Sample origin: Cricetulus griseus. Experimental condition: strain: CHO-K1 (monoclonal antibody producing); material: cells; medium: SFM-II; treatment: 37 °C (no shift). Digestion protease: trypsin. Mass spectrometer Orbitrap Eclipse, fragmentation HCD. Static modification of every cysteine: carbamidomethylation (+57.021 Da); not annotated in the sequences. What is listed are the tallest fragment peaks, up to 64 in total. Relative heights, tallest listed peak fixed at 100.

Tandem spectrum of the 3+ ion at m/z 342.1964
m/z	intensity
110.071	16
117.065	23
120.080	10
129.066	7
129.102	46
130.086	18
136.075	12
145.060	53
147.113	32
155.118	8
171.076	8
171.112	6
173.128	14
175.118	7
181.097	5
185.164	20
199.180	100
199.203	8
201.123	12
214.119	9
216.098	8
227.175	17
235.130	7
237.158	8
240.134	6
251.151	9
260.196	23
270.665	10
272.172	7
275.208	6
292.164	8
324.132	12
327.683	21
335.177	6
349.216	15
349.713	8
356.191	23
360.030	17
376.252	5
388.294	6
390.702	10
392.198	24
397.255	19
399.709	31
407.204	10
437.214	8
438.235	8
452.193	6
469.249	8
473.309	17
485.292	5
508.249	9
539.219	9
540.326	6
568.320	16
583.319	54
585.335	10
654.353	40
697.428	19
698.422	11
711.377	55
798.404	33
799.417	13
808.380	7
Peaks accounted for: 147.113: y_1, 260.196: y_2, 397.255: y_3, 583.319: y_5, 292.164: y_5^2+, 654.353: y_6, 327.683: y_6^2+, 711.377: y_7, 356.191: y_7^2+, 798.404: y_8, 399.709: y_8^2+, 227.175: b_2, 129.102: y_1-H2O, 130.086: y_1-NH3, 390.702: y_8-H2O^2+, 199.180: a_2, 117.065: int(SG-CO), 129.066: int(GA), 145.060: int(SG), 173.128: int(LS-CO), 201.123: int(LS), 216.098: int(SGA), 251.151: int(HL), 324.132: int(GEH), 437.214: int(GEHL), 110.071: immonium H
Candidate: LLSGAGEHLK, probability 99%
Modifications: none
Theoretical neutral mass: 1023.5713 Da
Precursor mass error: -3.8 ppm
Intensity explained: 65%
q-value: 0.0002
Neutral mass: 1023.567 Da
Peptide ends: one end was not made by the enzyme
Residues the ladder does not order: G6-E7